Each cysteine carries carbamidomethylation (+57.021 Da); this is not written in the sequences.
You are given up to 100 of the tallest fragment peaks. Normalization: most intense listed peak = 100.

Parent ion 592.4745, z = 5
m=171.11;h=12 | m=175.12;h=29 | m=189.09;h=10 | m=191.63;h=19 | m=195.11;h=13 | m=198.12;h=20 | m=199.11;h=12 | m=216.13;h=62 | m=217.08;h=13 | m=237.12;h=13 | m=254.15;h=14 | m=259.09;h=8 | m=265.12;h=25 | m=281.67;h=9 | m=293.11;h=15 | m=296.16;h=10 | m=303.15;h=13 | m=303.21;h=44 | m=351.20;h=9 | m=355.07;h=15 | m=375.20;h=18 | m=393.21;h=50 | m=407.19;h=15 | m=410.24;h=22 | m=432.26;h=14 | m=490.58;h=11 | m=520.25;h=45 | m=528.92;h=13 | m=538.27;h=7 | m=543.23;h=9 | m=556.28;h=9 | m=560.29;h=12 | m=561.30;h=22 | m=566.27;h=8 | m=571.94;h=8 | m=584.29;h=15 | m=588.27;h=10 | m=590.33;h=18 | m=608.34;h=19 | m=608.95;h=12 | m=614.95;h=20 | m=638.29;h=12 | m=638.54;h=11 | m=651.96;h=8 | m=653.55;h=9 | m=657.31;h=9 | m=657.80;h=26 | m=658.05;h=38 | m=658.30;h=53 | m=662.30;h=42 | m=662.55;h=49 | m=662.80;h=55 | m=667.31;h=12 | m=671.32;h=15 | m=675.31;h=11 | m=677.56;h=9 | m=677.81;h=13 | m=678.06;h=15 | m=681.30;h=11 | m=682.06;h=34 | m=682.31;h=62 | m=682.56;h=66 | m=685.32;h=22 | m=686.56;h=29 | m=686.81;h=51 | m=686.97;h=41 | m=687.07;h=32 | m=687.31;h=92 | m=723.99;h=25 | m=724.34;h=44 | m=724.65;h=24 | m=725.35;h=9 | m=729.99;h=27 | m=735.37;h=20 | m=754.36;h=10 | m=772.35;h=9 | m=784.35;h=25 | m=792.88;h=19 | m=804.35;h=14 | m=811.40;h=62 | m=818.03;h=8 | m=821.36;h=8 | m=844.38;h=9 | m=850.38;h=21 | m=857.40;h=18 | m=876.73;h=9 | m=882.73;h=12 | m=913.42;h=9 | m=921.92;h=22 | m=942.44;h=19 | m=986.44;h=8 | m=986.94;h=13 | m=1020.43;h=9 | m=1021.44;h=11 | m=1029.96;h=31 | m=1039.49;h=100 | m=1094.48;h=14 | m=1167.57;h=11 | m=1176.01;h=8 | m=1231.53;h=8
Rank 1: SKPPPTYESEEEDKCK[+14.0157]PMSYEEKR
Posterior probability: 75%
Runners-up: SKPPPTYESEEEDK[+14.0157]CKPMSYEEKR (20%)
Protein: Bromodomain-containing protein 4 (BRD4, O60885)
Protein's organism: Homo sapiens
Assignments, taking the likeliest candidate:
175.12 y1
303.21 y2
432.26 y3
561.30 y4
811.40 y6
942.44 y7
1039.49 y8
520.25 y8(2+)
671.32 y10(2+)
735.37 y11(2+)
490.58 y11(3+)
792.88 y12(2+)
528.92 y12(3+)
857.40 y13(2+)
571.94 y13(3+)
921.92 y14(2+)
614.95 y14(3+)
986.44 y15(2+)
1029.96 y16(2+)
686.97 y16(3+)
1094.48 y17(2+)
729.99 y17(3+)
1176.01 y18(2+)
784.35 y18(3+)
818.03 y19(3+)
850.38 y20(3+)
882.73 y21(3+)
216.13 b2
410.24 b4
254.15 b5(2+)
608.34 b6
662.80 y10-NH3(2+)
913.42 y14-NH3(2+)
1021.44 y16-NH3(2+)
198.12 b2-H2O
199.11 b2-NH3
296.16 b3-NH3
393.21 b4-NH3
590.33 b6-H2O
189.09 int(ES-CO)
195.11 int(PP)
217.08 int(ES)
237.12 int(TY-CO)
259.09 int(EE)
265.12 int(TY)
293.11 int(YE)
303.15 int(CK[+14.0157])
556.28 int(PPPTY)
588.27 int(PPTYE)
685.32 int(PPPTYE)
687.31 y16(3+) M+1
986.94 y15(2+) M+1

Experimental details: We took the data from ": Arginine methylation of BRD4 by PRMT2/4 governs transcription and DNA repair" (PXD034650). The specimen is from Homo sapiens. The study asks how PRMT2/4-mediated arginine methylation regulates BRD4 in transcription and DNA repair. Myc-BRD4 expressed in HEK293T cells was immunoprecipitated, gel-separated and digested to map arginine methylation sites by LC-MS/MS. The sample: strain: HEK293T; material: Myc-BRD4 immunoprecipitate gel band; genotype: overexpression of Myc-BRD4. Digestion enzyme: trypsin. The measurements used Orbitrap Fusion Lumos as the mass spectrometer and HCD for fragmentation.